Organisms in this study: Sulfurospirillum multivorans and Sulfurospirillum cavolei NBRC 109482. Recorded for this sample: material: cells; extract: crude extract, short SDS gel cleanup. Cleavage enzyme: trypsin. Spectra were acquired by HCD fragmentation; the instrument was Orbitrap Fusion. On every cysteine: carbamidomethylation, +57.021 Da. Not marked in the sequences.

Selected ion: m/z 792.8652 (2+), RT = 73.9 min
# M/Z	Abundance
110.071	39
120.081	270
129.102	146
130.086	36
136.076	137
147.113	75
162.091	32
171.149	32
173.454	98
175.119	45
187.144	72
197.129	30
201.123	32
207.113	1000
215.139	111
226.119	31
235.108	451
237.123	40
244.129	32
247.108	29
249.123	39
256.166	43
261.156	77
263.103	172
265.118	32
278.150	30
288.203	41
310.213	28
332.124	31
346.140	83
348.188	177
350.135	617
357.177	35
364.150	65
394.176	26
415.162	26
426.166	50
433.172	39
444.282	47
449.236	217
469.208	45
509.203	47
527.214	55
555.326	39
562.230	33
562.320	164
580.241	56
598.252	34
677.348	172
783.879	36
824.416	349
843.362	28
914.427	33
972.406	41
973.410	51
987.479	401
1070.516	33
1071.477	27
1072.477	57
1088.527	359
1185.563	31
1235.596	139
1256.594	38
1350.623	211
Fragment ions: 207.113 a2, 350.135 b3, 235.108 b2, 987.479 y8, 1088.527 y9, 824.416 y7, 120.081 imm. F, 449.236 y4, 1350.623 y11, 348.188 y3, 677.348 y6, 263.103 internal-FD, 562.320 y5, 129.102 y1-H2O, 1235.596 y10, 136.076 imm. Y, 215.139 internal-LT, 346.140 internal-DFT-H2O, 261.156 y2, 147.113 y1, 187.144 internal-LT-CO, 364.150 internal-DFT, 580.241 b5-H2O, 527.214 internal-DFTY, 426.166 internal-YFD, 237.123 internal-TY-CO, 249.123 internal-FT, 130.086 y1-NH3, 598.252 b5, 1070.516 y9-H2O, 265.118 internal-TY, 244.129 y2-NH3, 332.124 b3-H2O, 197.129 internal-LT-H2O, 247.108 internal-TY-H2O
Putative peptide: SFDFTYFDLTSNK
Match confidence: 99%
Modified residues: none; Molecular formula: C74H101N15O24; Monoisotopic mass: 1583.7144 Da; Precursor error: +0.9 ppm; Source protein: Periplasmic protein (SMUL_2012, A0AA86AP94); Location: 216-228; Organism: Sulfurospirillum multivorans; Neutral mass: 1583.716 Da